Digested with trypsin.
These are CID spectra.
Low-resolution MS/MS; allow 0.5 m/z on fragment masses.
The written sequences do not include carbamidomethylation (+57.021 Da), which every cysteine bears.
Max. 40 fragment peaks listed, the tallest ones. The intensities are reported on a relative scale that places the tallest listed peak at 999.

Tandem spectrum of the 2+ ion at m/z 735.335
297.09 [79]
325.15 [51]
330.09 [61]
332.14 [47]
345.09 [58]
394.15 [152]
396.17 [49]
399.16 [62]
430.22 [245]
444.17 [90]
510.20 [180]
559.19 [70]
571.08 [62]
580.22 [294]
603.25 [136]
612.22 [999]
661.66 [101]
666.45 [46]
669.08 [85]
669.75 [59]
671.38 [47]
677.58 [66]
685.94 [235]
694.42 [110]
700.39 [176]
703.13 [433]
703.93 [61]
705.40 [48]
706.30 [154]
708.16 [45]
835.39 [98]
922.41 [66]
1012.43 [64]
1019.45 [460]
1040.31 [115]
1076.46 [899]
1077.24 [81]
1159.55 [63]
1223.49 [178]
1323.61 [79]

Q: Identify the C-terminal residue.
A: Lysine, K.

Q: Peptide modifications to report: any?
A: Yes. Reportable: oxidation on M3 and oxidation on M8.

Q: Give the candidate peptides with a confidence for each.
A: FVM[Oxidation]GPSEM[Oxidation]EPSVK (high)

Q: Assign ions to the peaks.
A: 430.22 is y4; 559.19 is y5; 706.30 is y6; 835.39 is y7; 922.41 is y8; 1019.45 is y9; 510.20 is y9++; 1076.46 is y10; 1223.49 is y11; 612.22 is y11++; 661.66 is y12++; 394.15 is b3; 1040.31 is b9; 1323.61 is b12; 603.25 is y11-H2O++; 1012.43 is a9

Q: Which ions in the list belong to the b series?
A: b3, b9 and b12.